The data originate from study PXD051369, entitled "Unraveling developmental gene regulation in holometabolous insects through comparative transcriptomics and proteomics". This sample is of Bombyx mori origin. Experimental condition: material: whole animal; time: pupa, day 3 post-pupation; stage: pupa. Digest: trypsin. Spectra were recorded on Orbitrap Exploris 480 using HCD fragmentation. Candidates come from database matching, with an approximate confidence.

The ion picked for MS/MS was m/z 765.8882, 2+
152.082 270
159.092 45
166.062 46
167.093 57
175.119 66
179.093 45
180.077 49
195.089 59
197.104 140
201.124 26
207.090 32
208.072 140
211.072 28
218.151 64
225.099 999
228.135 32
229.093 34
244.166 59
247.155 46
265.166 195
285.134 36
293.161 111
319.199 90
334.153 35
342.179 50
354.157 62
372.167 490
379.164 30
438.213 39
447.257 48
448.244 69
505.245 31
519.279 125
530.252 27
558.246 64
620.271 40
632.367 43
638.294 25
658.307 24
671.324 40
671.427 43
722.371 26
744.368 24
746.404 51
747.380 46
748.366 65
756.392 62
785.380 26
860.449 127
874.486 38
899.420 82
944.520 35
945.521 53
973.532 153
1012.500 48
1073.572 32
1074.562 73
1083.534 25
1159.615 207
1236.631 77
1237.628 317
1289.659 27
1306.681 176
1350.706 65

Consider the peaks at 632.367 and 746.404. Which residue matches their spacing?
Subtraction gives 114.037, which matches the residue mass of asparagine (N) (114.043).

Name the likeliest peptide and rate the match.
#1 SHFWLNNIAETAK (99%)

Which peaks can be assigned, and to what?
immonium W (159.092); a2 (197.104); y2-NH3 (201.124); b2-H2O (207.090); y2 (218.151); b2 (225.099); LN internal (228.135); NN internal (229.093); HF internal (285.134); y3 (319.199); FW internal (334.153); LNN internal (342.179); b3-H2O (354.157); b3 (372.167); y4 (448.244); y5 (519.279); a4 (530.252); b4 (558.246); y6 (632.367); b5 (671.324); y12(2+) (722.371); y7 (746.404); b6 (785.380); y8 (860.449); b7 (899.420); y9 (973.532); b8 (1012.500); b9 (1083.534); y10 (1159.615); y11-NH3 (1289.659); y11 (1306.681)

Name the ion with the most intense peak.
m/z 225.099 is assigned as b2, that is, the first 2 residues (SH), charge 1+.

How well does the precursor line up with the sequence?
By calculation the m/z is 765.8886, which means an error of -0.5 ppm.

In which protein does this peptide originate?
Bleomycin hydrolase (A0A8R2M3A8), residues 132 to 144 (shared; other genes: 2).

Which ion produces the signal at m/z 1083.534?
Assignment for m/z 1083.534: b9, i.e. the first 9 residues (SHFWLNNIA), charge 1+.